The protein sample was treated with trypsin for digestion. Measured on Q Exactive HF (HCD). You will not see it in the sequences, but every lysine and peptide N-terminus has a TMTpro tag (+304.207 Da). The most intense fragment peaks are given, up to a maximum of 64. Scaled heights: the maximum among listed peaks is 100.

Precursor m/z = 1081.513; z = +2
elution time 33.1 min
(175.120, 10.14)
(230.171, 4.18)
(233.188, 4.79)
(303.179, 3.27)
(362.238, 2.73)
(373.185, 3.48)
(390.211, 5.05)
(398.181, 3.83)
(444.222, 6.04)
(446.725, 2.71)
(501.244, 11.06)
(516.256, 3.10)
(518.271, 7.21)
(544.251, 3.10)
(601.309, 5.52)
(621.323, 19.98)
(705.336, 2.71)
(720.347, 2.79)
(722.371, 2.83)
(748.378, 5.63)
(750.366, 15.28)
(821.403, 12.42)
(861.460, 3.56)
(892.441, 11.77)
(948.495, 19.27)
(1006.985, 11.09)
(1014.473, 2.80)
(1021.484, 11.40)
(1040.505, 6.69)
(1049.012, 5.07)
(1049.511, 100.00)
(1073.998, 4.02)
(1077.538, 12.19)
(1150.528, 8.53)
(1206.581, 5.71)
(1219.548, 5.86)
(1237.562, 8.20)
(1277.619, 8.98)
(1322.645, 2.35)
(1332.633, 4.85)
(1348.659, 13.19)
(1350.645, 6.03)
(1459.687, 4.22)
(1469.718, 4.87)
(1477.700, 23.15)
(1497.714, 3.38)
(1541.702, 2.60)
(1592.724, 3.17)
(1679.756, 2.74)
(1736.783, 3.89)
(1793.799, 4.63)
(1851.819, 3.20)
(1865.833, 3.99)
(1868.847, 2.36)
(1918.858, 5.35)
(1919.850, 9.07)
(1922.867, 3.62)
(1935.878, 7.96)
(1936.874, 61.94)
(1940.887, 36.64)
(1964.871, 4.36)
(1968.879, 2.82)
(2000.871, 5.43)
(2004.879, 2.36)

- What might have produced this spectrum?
  GGSDEAAEESLFM(ox)QSQR (prob. 0.99)

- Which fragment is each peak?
  175.120  y1
303.179  y2
362.238  b1
373.185  y3-NH3
390.211  y3
501.244  y4-NH3
518.271  y4
601.309  y5-CH4SO
621.323  b4
722.371  a5
748.378  y6-CH4SO
750.366  b5
821.403  b6
861.460  y7-CH4SO
892.441  b7
948.495  y8-CH4SO
1021.484  b8
1049.511  precursor-CH4SO^2+
1077.538  y9-CH4SO
1150.528  b9
1206.581  y10-CH4SO
1219.548  b10-H2O
1237.562  b10
1277.619  y11-CH4SO
1322.645  a11
1332.633  b11-H2O
1348.659  y12-CH4SO
1350.645  b11
1469.718  a12
1477.700  y13-CH4SO
1497.714  b12
1541.702  y13
1592.724  y14-CH4SO
1679.756  y15-CH4SO
1736.783  y16-CH4SO

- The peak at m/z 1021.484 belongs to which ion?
  mz=1021.484; ion=b8; description=the first 8 residues (GGSDEAAE), charge 1+

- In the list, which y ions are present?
  y1, y2, y3, y4 and y13.

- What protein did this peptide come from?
  Svs2 protein (Semg1, Q3B802), residues 53 to 69 (not unique: other genes encoding it, 1).

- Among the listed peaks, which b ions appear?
  b1, b4, b5, b6, b7, b8, b9, b10, b11 and b12.